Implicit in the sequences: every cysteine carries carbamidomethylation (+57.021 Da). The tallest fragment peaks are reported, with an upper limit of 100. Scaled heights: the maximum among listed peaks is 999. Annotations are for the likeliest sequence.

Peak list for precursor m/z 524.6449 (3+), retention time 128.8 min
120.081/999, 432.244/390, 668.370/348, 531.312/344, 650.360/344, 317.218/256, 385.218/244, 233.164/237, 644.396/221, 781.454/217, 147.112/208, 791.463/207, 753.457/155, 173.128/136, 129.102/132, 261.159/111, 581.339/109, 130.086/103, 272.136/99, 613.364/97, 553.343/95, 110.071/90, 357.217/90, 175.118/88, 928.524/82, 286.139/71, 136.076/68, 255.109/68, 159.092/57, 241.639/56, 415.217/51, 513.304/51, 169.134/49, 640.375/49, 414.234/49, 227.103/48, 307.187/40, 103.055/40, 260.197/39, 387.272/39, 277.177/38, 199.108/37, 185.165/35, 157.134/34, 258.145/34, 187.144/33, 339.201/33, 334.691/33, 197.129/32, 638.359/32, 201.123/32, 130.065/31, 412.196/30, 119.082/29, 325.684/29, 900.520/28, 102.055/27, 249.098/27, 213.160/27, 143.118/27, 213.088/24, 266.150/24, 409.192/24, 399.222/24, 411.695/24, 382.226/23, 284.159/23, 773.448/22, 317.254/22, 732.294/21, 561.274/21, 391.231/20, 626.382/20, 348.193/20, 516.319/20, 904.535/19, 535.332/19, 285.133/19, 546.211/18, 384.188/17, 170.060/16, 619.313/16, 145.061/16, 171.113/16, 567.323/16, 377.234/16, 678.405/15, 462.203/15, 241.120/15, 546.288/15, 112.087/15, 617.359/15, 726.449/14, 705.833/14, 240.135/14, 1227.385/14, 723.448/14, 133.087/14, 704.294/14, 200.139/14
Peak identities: 147.112 y1 | 260.197 y2 | 317.218 y3 | 432.244 y4 | 531.312 y5 | 644.396 y6 | 791.463 y7 | 272.136 b2 | 385.218 b3 | 241.639 b4++ | 581.339 b5 | 668.370 b6 | 334.691 b6++ | 781.454 b7 | 391.231 b7++ | 928.524 b8 | 129.102 y1-H2O | 130.086 y1-NH3 | 414.234 y4-H2O | 415.217 y4-NH3 | 255.109 b2-NH3 | 650.360 b6-H2O | 325.684 b6-H2O++ | 382.226 b7-H2O++ | 553.343 a5 | 640.375 a6 | 753.457 a7 | 143.118 int. GI-CO | 169.134 int. PV-CO | 171.113 int. GI | 173.128 int. SI-CO | 185.165 int. LV-CO | 197.129 int. PV | 201.123 int. SI | 213.160 int. LV | 233.164 int. IF-CO | 261.159 int. IF | 266.150 int. PVS-H2O | 284.159 int. PVS | 286.139 int. N(+0.98)GI | 348.193 int. SIF | 112.087 imm R-NH3 | 120.081 imm F
Call: DRIPVSIFLVN(+0.98)GIK
Assignment confidence: very high, 99%
Explained intensity: 77%; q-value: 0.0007

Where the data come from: Digestion: trypsin. Setup: Q Exactive, HCD.